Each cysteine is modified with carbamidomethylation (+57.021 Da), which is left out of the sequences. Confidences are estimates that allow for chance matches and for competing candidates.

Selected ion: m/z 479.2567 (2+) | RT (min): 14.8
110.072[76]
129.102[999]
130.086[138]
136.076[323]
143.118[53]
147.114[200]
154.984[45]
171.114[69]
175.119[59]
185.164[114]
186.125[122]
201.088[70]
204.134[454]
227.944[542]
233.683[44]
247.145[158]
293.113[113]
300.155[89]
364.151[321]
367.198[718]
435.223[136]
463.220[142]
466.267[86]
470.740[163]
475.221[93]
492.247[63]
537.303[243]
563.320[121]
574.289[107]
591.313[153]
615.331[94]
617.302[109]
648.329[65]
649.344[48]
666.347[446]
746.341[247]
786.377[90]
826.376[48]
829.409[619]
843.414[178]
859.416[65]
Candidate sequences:
1. KYEAVYGK [99%]
Modified residues: none
Calculated monoisotopic mass: 956.4967 Da
Error: +2.2 ppm
Matched intensity: 74%
Backbone bonds with an ion: 7 of 7
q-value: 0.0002
Order not fixed by the main ion series: none
Fragment annotation:
147.114	y1
204.134	y2
367.198	y3
466.267	y4
537.303	y5
666.347	y6
829.409	y7
492.247	b4
591.313	b5
129.102	y1-H2O
130.086	y1-NH3
186.125	y2-H2O
475.221	b4-NH3
574.289	b5-NH3
563.320	a5
470.740	precursor-NH3++
143.118	internal AV-CO
171.114	internal AV
201.088	internal EA
293.113	internal YE
300.155	internal EAV
364.151	internal YEA
463.220	internal YEAV
136.076	imm. Y

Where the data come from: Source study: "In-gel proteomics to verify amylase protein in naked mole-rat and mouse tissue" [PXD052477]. Species in the dataset: Mus musculus and Heterocephalus glaber. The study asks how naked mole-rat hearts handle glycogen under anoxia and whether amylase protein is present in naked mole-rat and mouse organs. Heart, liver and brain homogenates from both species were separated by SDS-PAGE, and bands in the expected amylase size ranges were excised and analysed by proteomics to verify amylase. Sample details: extract: in-gel tryptic digest. enzyme=trypsin. Tandem mass spectra were obtained on Orbitrap Exploris 480 by means of HCD fragmentation.